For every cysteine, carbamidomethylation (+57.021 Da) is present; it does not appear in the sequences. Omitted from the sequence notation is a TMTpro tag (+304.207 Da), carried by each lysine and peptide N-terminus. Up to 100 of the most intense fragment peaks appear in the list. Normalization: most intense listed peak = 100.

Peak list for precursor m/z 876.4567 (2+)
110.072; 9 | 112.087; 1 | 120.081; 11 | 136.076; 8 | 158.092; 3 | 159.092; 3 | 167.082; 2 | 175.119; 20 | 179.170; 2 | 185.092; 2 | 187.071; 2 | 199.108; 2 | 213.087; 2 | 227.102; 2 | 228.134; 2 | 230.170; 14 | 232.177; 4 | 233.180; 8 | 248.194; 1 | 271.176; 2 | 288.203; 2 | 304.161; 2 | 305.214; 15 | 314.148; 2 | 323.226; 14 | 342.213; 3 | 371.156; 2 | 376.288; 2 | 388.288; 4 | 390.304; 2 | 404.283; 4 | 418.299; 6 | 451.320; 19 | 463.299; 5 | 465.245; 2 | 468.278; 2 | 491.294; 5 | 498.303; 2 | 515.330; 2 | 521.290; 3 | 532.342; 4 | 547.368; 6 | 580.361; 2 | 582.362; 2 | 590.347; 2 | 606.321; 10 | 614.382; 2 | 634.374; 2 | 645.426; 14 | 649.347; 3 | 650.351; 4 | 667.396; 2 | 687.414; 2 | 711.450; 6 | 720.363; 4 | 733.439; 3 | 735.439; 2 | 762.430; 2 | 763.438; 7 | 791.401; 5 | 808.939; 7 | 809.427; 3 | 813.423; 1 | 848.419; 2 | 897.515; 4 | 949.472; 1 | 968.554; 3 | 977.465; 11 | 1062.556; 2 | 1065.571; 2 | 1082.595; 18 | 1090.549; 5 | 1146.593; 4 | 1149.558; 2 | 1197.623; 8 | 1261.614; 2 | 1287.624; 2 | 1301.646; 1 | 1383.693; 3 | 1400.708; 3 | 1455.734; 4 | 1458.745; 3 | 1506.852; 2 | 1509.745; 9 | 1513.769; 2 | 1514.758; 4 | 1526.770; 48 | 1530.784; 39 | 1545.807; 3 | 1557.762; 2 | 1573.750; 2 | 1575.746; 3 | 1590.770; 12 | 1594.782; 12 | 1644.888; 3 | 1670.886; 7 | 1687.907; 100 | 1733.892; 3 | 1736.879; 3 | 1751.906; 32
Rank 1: WDNAGELM[Oxidation]NLIR (90%)
Chemical formula: C70[13C]7H123N19[15N]2O23S | Monoisotopic mass: 1750.8997 Da | Bond coverage: 10 of 11 | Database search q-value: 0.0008 | Protein's organism: Python bivittatus | Neutral mass: 1750.899 Da | Order not fixed by the main ion series: N9-L10
Identified fragments: 112.09 Imm-R-NH3 | 158.09 y1-NH3+ | 159.09 Imm-W | 175.12 y1+ | 271.18 y2-NH3+ | 288.20 y2+ | 305.21 whole tag | 463.30 a1+ | 491.29 b1+ | 498.30 y4-NH3+ | 515.33 y4+ | 606.32 b2+ | 711.45 y6-CH4SO+ | 720.36 b3+ | 791.40 b4+ | 848.42 b5+ | 897.52 y8-CH4SO+ | 949.47 a6+ | 968.55 y9-CH4SO+ | 977.47 b6+ | 1062.56 a7+ | 1082.60 y10-CH4SO+ | 1090.55 b7+ | 1146.59 y10+ | 1197.62 y11-CH4SO+ | 1261.61 y11+ | 1287.62 b9-CH4SO+ | 1400.71 b10-CH4SO+ | 1751.91 precursor+

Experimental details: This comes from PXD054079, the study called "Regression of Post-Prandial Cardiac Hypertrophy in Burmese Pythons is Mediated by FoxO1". The sample was prepared from Python bivittatus. Digested with trypsin. Data acquired on Q Exactive HF-X. Charge deconvolution was applied to those fragments whose charge was readable.